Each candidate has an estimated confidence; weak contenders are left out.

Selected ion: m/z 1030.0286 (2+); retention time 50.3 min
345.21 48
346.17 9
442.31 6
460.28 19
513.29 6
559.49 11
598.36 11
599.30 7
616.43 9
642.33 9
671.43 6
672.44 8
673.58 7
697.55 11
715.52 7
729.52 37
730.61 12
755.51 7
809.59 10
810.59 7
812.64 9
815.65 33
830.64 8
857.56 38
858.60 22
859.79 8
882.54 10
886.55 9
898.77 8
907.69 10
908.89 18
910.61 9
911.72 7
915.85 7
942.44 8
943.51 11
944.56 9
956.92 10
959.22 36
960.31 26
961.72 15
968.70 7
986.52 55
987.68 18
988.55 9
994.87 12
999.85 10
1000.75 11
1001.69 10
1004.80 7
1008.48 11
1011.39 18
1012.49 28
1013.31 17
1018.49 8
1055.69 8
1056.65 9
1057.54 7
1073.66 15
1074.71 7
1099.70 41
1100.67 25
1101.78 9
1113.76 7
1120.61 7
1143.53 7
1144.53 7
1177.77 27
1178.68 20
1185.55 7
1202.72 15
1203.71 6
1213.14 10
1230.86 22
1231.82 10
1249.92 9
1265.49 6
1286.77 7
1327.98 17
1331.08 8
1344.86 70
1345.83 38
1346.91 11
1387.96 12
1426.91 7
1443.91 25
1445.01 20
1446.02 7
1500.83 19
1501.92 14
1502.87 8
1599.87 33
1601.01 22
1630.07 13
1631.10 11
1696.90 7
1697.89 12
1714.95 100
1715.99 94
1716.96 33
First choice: AATGEWVNMIEKGIVDPTK
Chance of being right: 0.99
Modified residues: none
Chemical formula: C91H147N23O29S
Theoretical neutral mass: 2058.0456 Da
Mass error: -1.4 ppm
Bonds covered: 13 of 18
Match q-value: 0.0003
Specificity: one end was not made by the enzyme
Order not shown by the fragments: T3-E5, P17-K19
Peak identities: 345.21: y3, 460.28: y4, 559.49: y5, 672.44: y6, 729.52: y7, 857.56: y8, 986.52: y9, 1099.70: y10, 1230.86: y11, 1344.86: y12, 1443.91: y13, 1630.07: y14, 815.65: y14++, 959.22: y17++, 616.43: b6, 715.52: b7, 1073.66: b10, 1202.72: b11, 1500.83: b14, 1599.87: b15, 1714.95: b16, 442.31: y4-H2O, 968.70: y9-H2O, 1426.91: y13-NH3, 598.36: b6-H2O, 942.44: b9-H2O, 943.51: b9-NH3, 1055.69: b10-H2O, 1185.55: b11-NH3, 1696.90: b16-H2O, 1697.89: b16-NH3, 730.61: y7 isotope, 858.60: y8 isotope, 944.56: b9-NH3 isotope, 987.68: y9 isotope, 1074.71: b10 isotope, 1100.67: y10 isotope, 1203.71: b11 isotope, 1231.82: y11 isotope, 1345.83: y12 isotope, 1445.01: y13 isotope, 1501.92: b14 isotope, 1601.01: b15 isotope, 1631.10: y14 isotope, 1715.99: b16 isotope

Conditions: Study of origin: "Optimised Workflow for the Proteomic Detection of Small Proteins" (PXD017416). Species: Bacillus subtilis subsp. subtilis str. 168. Conditions of this sample: strain: 168 trp+; material: cells (intracellular proteins); extract: Arg-C digest; method: LTQ Orbitrap Elite, CID. How were the ions fragmented? By CID. Low-resolution MS/MS; allow 0.5 m/z on fragment masses.